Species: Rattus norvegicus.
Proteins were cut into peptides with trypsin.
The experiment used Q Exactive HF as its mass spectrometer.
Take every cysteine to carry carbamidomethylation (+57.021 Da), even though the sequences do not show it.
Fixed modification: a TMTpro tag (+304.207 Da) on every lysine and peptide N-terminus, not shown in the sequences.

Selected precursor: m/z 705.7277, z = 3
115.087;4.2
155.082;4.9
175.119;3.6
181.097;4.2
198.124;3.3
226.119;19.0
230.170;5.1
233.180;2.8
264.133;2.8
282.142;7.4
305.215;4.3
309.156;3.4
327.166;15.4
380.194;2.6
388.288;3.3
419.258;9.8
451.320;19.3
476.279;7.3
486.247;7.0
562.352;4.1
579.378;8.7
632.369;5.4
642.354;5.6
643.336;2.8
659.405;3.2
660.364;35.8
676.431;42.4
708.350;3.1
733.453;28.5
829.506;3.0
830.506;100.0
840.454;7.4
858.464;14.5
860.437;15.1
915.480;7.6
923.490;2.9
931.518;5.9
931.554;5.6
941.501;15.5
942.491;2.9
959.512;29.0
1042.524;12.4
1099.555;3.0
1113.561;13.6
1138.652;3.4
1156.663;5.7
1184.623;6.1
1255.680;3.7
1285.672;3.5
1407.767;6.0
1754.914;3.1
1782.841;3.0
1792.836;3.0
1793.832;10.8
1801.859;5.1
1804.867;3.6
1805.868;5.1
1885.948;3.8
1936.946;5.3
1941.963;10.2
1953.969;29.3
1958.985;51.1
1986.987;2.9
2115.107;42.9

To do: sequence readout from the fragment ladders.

The neutral mass calculated from the precursor m/z 705.7277 and charge 3+ is 2114.161 Da.

y ions read from the C-terminal end; the starting point is water plus a proton (19.018):
y1 451.320: +432.302 = K(+304.21)
y2 579.378: +128.058 = Q
y3 676.431: +97.053 = P
y4 733.453: +57.022 = G
y5 830.506: +97.053 = P
y6 931.554: +101.048 = T
y8 1156.663: +225.109 = a mass that would fit P + Q
Subtract the last y ion from the whole peptide (MH+): 958.51 = a stretch that the mass alone does not identify

The b-ion series, read from the N-terminus, with a start of 1.007 (one proton):
b1 419.258: +418.251 = N with the terminal +304.21
b2 476.279: +57.021 = G
b4 660.364: +184.085 = a mass that would fit P + S
b6 858.464: +198.100 = a mass that would fit P + T
b7 959.512: +101.048 = T
b9 1184.623: +225.111 = a mass that would fit P + Q
b10 1285.672: +101.049 = T

That gives NG[gap 184.085][gap 198.100]T[gap 225.111]TPGPQK; these steps do not settle the rest.

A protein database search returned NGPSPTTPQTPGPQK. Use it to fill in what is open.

PS accounts for the 184.085 gap (calc. 184.085).
PT accounts for the 198.100 gap (calc. 198.100).
PQ accounts for the 225.111 gap (calc. 225.111).
Calculated mass 2114.162 Da; observed 2114.161 Da.

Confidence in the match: 0.99
Ion assignments: y5 at 830.51, y3 at 676.43, b4 at 660.36, b7 at 959.51, y4 at 733.45, y1 at 451.32, int PQ at 226.12, b7-H2O at 941.50, int TPQ at 327.17, b6 at 858.46, b1 at 419.26, y2 at 579.38, b6-H2O at 840.45, b2 at 476.28, b9 at 1184.62, a7 at 931.52, y8 at 1156.66, y6 at 931.55, b4-H2O at 642.35, a4 at 632.37, int GP at 155.08, intact tag at 305.22, y2-NH3 at 562.35, b10 at 1285.67, int TPQ-H2O at 309.16, y8-H2O at 1138.65, int PQ-CO at 198.12, y3-NH3 at 659.41, b7-NH3 at 942.49, b4-NH3 at 643.34, int PGPQ at 380.19
Probably co-isolated: NSSDKDQSLGNWR, 3+, precursor 705.71. Ions: y1 at 175.12, b4 at 708.35, y7 at 860.44, b6 at 1255.68, y9 at 1407.77, b11 at 1754.91